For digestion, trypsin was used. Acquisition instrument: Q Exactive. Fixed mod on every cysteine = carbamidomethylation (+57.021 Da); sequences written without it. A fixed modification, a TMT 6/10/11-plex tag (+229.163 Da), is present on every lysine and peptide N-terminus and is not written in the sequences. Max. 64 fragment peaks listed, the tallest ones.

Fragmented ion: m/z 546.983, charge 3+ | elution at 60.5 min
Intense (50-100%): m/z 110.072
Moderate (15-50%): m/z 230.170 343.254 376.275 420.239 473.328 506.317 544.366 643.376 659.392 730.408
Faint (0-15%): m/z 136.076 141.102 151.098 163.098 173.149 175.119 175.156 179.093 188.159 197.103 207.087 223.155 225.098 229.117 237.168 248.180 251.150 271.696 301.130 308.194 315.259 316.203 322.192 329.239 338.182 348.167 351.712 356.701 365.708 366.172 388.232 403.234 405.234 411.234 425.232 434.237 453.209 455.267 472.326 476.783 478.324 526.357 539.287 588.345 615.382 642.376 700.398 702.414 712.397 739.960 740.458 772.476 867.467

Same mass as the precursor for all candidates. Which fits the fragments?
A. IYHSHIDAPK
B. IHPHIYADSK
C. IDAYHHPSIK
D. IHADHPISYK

A, which is IYHSHIDAPK.

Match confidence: 99%
Fragment ions: 376.275 y1, 473.328 y2, 237.168 y2 2+, 544.366 y3, 659.392 y4, 772.476 y5, 455.267 y6 2+, 343.254 b1, 506.317 b2, 643.376 b3, 322.192 b3 2+, 730.408 b4, 365.708 b4 2+, 867.467 b5, 434.237 b5 2+, 526.357 y3-H2O, 712.397 b4-H2O, 356.701 b4-H2O 2+, 425.232 b5-H2O 2+, 539.287 b7-H2O 2+, 315.259 a1, 478.324 a2, 615.382 a3, 702.414 a4, 197.103 internal HS-CO, 207.087 internal HS-H2O, 223.155 internal HI-CO, 225.098 internal HS, 229.117 internal ID, 251.150 internal HI, 301.130 internal YH, 338.182 internal SHI, 453.209 internal SHID, 110.072 H immonium, 136.076 Y immonium, 230.170 intact tag